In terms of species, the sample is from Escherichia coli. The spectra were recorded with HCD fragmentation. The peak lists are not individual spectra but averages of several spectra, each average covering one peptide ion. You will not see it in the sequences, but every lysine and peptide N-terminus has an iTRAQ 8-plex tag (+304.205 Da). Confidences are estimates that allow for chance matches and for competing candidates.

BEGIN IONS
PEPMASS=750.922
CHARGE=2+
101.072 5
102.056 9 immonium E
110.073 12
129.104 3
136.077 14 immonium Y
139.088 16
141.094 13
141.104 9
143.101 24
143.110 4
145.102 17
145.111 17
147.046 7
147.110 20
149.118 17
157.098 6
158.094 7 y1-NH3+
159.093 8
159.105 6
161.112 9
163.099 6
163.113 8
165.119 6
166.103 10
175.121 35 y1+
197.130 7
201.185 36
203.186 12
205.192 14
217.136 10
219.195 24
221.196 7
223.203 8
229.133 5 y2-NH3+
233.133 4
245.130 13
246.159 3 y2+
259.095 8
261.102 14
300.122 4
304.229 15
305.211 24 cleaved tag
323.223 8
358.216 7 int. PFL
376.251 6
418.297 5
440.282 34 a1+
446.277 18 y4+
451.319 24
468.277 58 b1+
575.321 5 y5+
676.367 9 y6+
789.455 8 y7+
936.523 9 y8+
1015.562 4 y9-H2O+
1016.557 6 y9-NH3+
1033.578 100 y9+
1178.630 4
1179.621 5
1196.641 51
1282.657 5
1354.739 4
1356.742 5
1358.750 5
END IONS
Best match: YPFLTESLAR
Certainty: firm, 99%
Could also be: none close
Modified residues: only the fixed ones
Chemical formula: C63[13C]7H109N16[15N]O19
Bonds covered: 8 of 9
Protein match: Aerobic glycerol-3-phosphate dehydrogenase (glpD, P13035)
Species: Escherichia coli